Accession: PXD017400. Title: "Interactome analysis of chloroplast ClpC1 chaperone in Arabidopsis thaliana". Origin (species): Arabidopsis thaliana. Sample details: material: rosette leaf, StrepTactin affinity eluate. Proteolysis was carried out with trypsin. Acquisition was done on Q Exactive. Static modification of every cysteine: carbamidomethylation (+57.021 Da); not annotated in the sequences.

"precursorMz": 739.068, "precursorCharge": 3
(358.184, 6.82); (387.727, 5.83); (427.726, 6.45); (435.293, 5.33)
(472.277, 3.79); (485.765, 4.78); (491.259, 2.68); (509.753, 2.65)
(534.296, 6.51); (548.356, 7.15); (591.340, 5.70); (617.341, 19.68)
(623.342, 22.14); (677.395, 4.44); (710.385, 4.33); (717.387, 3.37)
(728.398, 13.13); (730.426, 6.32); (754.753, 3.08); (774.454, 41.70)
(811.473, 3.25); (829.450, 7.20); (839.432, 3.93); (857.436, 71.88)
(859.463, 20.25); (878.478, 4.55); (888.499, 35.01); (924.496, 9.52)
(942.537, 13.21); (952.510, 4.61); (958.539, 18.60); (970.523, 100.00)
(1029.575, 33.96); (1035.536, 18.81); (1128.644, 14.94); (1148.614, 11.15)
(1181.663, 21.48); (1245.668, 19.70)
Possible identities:
1. ELRESIELPLM(+15.99)NPELFLR (confidence 99%)
Mods: oxidation on M11; Elemental formula: C99H163N25O30S; Calculated monoisotopic mass: 2214.1718 Da; Matched intensity: 70%; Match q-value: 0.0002; Measured neutral mass: 2214.182 Da
Labelled peaks:
(358.184, 6.82) = internal PLM(+15.99); (387.727, 5.83) = y6(2+); (427.726, 6.45) = ?; (435.293, 5.33) = ?
(472.277, 3.79) = ?; (485.765, 4.78) = b8(2+); (491.259, 2.68) = ?; (509.753, 2.65) = y8-NH3(2+)
(534.296, 6.51) = b9(2+); (548.356, 7.15) = y4; (591.340, 5.70) = y10-CH4SO(2+); (617.341, 19.68) = ?
(623.342, 22.14) = y10(2+); (677.395, 4.44) = y5; (710.385, 4.33) = b6-H2O; (717.387, 3.37) = ?
(728.398, 13.13) = b6; (730.426, 6.32) = ?; (754.753, 3.08) = ?; (774.454, 41.70) = y6
(811.473, 3.25) = ?; (829.450, 7.20) = ?; (839.432, 3.93) = b7-H2O; (857.436, 71.88) = b7
(859.463, 20.25) = ?; (878.478, 4.55) = ?; (888.499, 35.01) = y7; (924.496, 9.52) = ?
(942.537, 13.21) = ?; (952.510, 4.61) = b8-H2O; (958.539, 18.60) = ?; (970.523, 100.00) = b8
(1029.575, 33.96) = ?; (1035.536, 18.81) = y8; (1128.644, 14.94) = ?; (1148.614, 11.15) = y9
(1181.663, 21.48) = y10-CH4SO; (1245.668, 19.70) = y10
Probable second peptide in the scan: GSGFVAVEIPFTPR [z=2] - 617.341: y5, 730.426: y6, 958.539: y8, 1029.575: y9, 1128.644: y10